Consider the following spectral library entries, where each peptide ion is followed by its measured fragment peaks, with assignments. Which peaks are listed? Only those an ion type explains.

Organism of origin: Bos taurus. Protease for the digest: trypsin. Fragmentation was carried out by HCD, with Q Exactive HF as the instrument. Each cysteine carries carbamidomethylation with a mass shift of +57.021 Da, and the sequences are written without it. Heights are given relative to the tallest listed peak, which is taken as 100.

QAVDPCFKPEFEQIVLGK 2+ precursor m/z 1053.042
129.101;22(y(1)-H2O+) 147.111;24(y(1)+) 172.107;15(a(2)+) 200.103;33(b(2)+) 204.134;67(y(2)+)
227.104;13(PE internal) 258.089;34(PC internal) 282.143;20(b(3)-NH3+) 299.171;29(b(3)+) 317.217;65(y(3)+)
396.185;51(b(4)-H2O+) 397.173;20(b(4)-NH3+) 405.160;20(PCF internal) 414.198;29(b(4)+) 416.286;43(y(4)+)
533.255;40(PCFK internal) 780.345;14(b(13)-NH3++) 788.857;24(b(13)++) 846.445;100(y(14)++) 903.946;18(y(15)++)
946.461;16(b(8)+) 1043.518;18(b(9)+) 1044.050;35(prec-H2O++) 1044.531;74(prec-NH3++) 1159.639;88(y(10)+)
1287.712;23(y(11)+) 1431.644;15(b(12)-NH3+) 1559.703;14(b(13)-NH3+) 1691.878;52(y(14)+)
Estimated probability: 99%